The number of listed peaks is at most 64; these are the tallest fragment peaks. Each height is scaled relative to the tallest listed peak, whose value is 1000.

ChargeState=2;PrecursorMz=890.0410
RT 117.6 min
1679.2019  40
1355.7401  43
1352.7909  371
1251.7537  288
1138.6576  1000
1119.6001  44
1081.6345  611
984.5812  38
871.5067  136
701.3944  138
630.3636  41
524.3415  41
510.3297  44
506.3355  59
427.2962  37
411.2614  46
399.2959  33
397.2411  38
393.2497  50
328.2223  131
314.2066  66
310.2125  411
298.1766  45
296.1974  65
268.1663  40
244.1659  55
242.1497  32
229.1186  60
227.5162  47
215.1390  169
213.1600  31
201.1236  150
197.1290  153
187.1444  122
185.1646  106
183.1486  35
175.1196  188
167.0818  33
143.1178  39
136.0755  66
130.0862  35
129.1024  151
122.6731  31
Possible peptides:
1. LTLVTLGPLGIAALEAAR, confident
PTMs: none
Calculated mass: 1778.0666 Da
Mass error: +0.5 ppm
Cleavages seen: 11 of 17
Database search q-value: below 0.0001
Protein: 1-deoxy-D-xylulose-5-phosphate synthase (dxs, Q1D3G4)
Neutral mass: 1778.067 Da
Order not shown by the fragments: L1-T2, G10-I11, A13-A17
Peak annotations:
- 175.12: y1 +R
- 630.36: y6
- 701.39: y7 +A
- 871.51: y9 +GI
- 984.58: y10 +L
- 1081.63: y11 +P
- 1138.66: y12 +G
- 1251.75: y13 +L
- 1352.79: y14 +T
- 215.14: b2 +LT
- 328.22: b3 +L
- 427.30: b4 +V
- 197.13: b2-18
- 310.21: b3-18
- 510.33: b5-18
- 187.14: a2
- 399.30: a4
- 185.16: int(LV-28)
- 201.12: int(VT)
- 213.16: int(LV)
- 242.15: int(GIA)
- 268.17: int(LGP)
- 296.20: int(TLV-18)
- 314.21: int(TLV)

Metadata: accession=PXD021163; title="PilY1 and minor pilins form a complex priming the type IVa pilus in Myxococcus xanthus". Biological source: Myxococcus xanthus DK 1622. Sample conditions: strain: DK1622 derivative. Protein digestion was performed with trypsin. The instrument in this experiment was Q Exactive.